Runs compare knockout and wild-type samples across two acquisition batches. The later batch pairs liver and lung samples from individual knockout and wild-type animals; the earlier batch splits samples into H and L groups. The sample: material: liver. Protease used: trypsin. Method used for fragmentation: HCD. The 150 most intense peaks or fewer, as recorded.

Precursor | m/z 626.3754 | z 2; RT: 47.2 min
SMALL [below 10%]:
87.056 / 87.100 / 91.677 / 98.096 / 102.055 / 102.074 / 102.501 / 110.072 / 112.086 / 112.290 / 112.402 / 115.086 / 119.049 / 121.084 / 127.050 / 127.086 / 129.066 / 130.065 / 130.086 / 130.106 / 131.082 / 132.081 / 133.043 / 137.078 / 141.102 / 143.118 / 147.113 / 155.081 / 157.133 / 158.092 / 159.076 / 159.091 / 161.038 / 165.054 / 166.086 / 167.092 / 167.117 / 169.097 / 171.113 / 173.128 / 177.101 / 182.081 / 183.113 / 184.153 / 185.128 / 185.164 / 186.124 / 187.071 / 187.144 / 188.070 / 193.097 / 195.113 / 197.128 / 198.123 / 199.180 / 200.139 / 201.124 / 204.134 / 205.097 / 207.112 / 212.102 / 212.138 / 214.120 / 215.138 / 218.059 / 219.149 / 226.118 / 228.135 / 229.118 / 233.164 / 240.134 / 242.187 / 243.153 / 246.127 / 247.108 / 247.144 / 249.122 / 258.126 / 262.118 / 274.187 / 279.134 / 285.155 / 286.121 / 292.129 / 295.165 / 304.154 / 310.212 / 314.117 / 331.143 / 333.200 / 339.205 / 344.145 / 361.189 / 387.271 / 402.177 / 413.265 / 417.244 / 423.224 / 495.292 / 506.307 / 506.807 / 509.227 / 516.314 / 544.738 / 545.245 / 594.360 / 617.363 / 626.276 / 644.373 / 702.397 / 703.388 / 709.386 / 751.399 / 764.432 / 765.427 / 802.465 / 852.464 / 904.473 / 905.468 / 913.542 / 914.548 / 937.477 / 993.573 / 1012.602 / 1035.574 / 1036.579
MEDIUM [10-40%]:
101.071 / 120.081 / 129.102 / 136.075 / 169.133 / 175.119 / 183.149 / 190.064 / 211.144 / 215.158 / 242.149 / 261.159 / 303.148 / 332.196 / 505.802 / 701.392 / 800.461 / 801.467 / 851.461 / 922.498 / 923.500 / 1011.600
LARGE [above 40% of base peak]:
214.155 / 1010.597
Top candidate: (+57.02)-AIPIVGQVLER 65%
Neutral mass: 1250.736 Da
Peak assignments: 101.071 a1+, 102.055 E immonium, 102.074 a1+ isotope, 112.086 R-NH3 immonium, 129.066 b1+, 158.092 y1-NH3+, 175.119 y1+, 214.155 a2+, 215.158 a2+ isotope, 242.149 b2+, 243.153 b2+ isotope, 285.155 internal VGQ, 310.212 internal PIV, 339.205 b3+, 417.244 y3+, 495.292 internal PIVGQ, 505.802 y9++, 506.307 y9++ isotope, 506.807 y9++ 2nd isotope, 516.314 y4+, 594.360 internal PIVGQV, 617.363 precursor-H2O++, 644.373 y5+, 701.392 y6+, 702.397 y6+ isotope, 800.461 y7+, 801.467 y7+ isotope, 802.465 y7+ 2nd isotope, 913.542 y8+, 914.548 y8+ isotope, 993.573 y9-NH3+, 1010.597 y9+, 1011.600 y9+ isotope, 1012.602 y9+ 2nd isotope